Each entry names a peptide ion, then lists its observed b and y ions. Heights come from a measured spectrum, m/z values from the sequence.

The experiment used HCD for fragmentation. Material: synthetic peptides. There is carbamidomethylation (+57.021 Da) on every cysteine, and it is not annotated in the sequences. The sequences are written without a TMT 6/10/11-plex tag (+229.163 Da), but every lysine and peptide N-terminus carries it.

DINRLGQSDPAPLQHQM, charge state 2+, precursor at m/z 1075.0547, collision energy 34
```text
1734.934/6 <b14>
1396.738/12 <b11>
1228.648/100 <b9>
1113.621/4 <b8>
1026.589/4 <b7>
1000.529/5 <b16++>
936.500/9 <b15++>
921.461/19 <y8>
867.970/21 <b14++>
803.941/11 <b13++>
753.371/26 <y6>
747.399/11 <b12++>
728.425/8 <b4>
698.873/15 <b11++>
663.354/5 <b10++>
614.828/56 <b9++>
572.324/4 <b3>
543.234/5 <y4>
458.281/6 <b2>
415.176/38 <y3>
345.197/18 <b1>
278.117/9 <y2>
```

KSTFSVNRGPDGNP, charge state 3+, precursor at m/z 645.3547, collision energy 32
```text
1347.629/6 <y13>
1260.597/6 <y12>
1159.549/17 <y11>
1012.481/17 <y10>
925.449/11 <y9>
909.997/94 <b13++>
852.975/39 <b12++>
826.380/17 <y8>
824.465/28 <b11++>
718.425/11 <b9++>
689.914/28 <b8++>
611.863/28 <b7++>
556.236/11 <y6>
554.842/22 <b6++>
505.308/39 <b5++>
499.215/6 <y5>
461.792/33 <b4++>
388.258/44 <b3++>
337.734/22 <b2++>
294.218/33 <b1++>
116.071/100 <y1>
```

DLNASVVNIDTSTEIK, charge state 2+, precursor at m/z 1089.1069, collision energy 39
```text
1348.752/20 <y10>
1249.684/25 <y9>
1155.657/17 <b9>
1135.641/18 <y8>
1042.573/31 <b8>
1022.557/44 <y7>
928.530/44 <b7>
907.530/55 <y6>
829.462/69 <b6>
806.482/21 <y5>
730.393/72 <b5>
719.450/22 <y4>
643.361/52 <b4>
618.402/22 <y3>
572.324/78 <b3>
489.360/52 <y2>
458.281/32 <b2>
376.276/100 <y1>
345.197/84 <b1>
```

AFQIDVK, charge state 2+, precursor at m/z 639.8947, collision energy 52
```text
804.445/9 <b5>
703.455/1 <y4>
689.418/3 <b4>
590.371/8 <y3>
576.334/32 <b3>
475.344/29 <y2>
448.276/45 <b2>
376.276/30 <y1>
301.207/100 <b1>
```

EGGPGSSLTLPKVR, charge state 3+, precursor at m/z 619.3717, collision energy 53
```text
1055.714/1 <y7>
1015.526/1 <b9>
942.630/4 <y6>
914.478/2 <b8>
841.582/4 <y5>
801.394/14 <b7>
728.498/14 <y4>
714.362/17 <b6>
627.330/28 <b5>
570.308/4 <b4>
473.256/100 <b3>
421.295/1 <y5++>
416.234/30 <b2>
364.753/5 <y4++>
359.213/43 <b1>
274.187/11 <y2>
175.119/55 <y1>
```

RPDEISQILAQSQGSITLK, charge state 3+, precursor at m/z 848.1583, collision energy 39
```text
1480.832/5 <b11>
1374.815/3 <y11>
1352.774/11 <b10>
1281.736/15 <b9>
1261.731/10 <y10>
1190.694/7 <y9>
1168.652/19 <b8>
1062.636/25 <y8>
1055.568/32 <b7>
975.604/13 <y7>
927.510/8 <b6>
920.492/5 <b15++>
876.976/3 <b14++>
847.545/55 <y6>
840.478/6 <b5>
790.524/19 <y5>
784.436/9 <b12++>
740.920/23 <b11++>
727.394/11 <b4>
703.492/23 <y4>
676.890/32 <b10++>
641.372/65 <b9++>
598.351/23 <b3>
590.407/83 <y3>
584.830/87 <b8++>
528.288/100 <b7++>
489.360/43 <y2>
464.258/10 <b6++>
420.742/3 <b5++>
386.271/13 <b1>
376.276/67 <y1>
364.200/8 <b4++>
299.679/21 <b3++>
```

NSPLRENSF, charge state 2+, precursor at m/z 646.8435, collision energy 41
```text
949.474/28 <y8>
926.526/5 <b6>
862.442/39 <y7>
765.389/4 <y6>
652.305/9 <y5>
641.382/61 <b4>
564.304/14 <b8++>
528.298/8 <b3>
520.788/10 <b7++>
463.766/9 <b6++>
431.245/100 <b2>
399.245/20 <b5++>
344.213/48 <b1>
253.118/15 <y2>
166.086/21 <y1>
```

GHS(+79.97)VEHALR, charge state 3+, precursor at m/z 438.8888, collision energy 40
```text
724.410/6 <y6>
625.342/54 <y5>
496.299/89 <y4>
424.251/30 <b2>
359.240/100 <y3>
313.174/4 <y5++>
296.128/7 <b3++>
288.203/30 <y2>
287.192/24 <b1>
248.653/64 <y4++>
212.629/37 <b2++>
175.119/98 <y1>
```

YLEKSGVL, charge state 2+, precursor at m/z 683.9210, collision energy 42
```text
974.608/13 <y7>
861.524/15 <y6>
732.482/21 <y5>
635.360/43 <b3>
618.374/7 <b7++>
568.839/35 <b6++>
540.329/14 <b5++>
506.318/37 <b2>
496.813/9 <b4++>
393.234/100 <b1>
231.170/20 <y2>
132.102/4 <y1>
```

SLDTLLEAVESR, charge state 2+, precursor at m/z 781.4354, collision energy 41
```text
1300.720/2 <b10>
1245.668/9 <y11>
1171.677/4 <b9>
1132.584/14 <y10>
1072.609/21 <b8>
1017.557/54 <y9>
1001.572/37 <b7>
916.510/12 <y8>
872.529/38 <b6>
803.426/13 <y7>
759.445/86 <b5>
690.342/10 <y6>
646.361/58 <b4>
561.299/46 <y5>
545.313/78 <b3>
490.262/6 <y4>
430.286/15 <b2>
391.194/10 <y3>
317.202/41 <b1>
262.151/100 <y2>
175.119/45 <y1>
```

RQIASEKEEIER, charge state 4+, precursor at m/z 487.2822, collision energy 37
```text
914.526/2 <b6>
821.980/1 <b10++>
780.925/5 <y11++>
765.438/10 <b9++>
716.896/10 <y10++>
700.917/3 <b8++>
698.451/1 <b4>
675.331/10 <y5>
660.354/38 <y9++>
636.395/1 <b7++>
627.414/1 <b3>
624.835/58 <y8++>
591.337/58 <b11+++>
581.319/13 <y7++>
548.322/23 <b10+++>
546.288/14 <y4>
516.798/22 <y6++>
514.330/1 <b2>
510.628/100 <b9+++>
467.614/33 <b8+++>
457.766/11 <b6++>
424.599/11 <b7+++>
417.246/19 <y3>
393.245/5 <b5++>
386.271/12 <b1>
349.729/7 <b4++>
314.211/6 <b3++>
304.162/6 <y2>
257.669/17 <b2++>
193.639/21 <b1++>
175.119/79 <y1>
```

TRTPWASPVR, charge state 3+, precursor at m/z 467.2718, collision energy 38
```text
1029.568/3 <b7>
942.536/1 <b6>
913.489/5 <y8>
871.499/2 <b5>
812.441/27 <y7>
715.389/22 <y6>
685.419/1 <b4>
613.348/27 <b9++>
588.367/1 <b3>
563.814/16 <b8++>
535.299/3 <y9++>
529.309/73 <y5>
515.288/94 <b7++>
487.319/2 <b2>
471.772/30 <b6++>
458.272/49 <y4>
436.253/11 <b5++>
406.724/7 <y7++>
371.240/26 <y3>
343.213/1 <b4++>
331.218/6 <b1>
294.687/12 <b3++>
274.187/3 <y2>
244.163/28 <b2++>
229.640/2 <y4++>
186.124/6 <y3++>
175.119/100 <y1>
```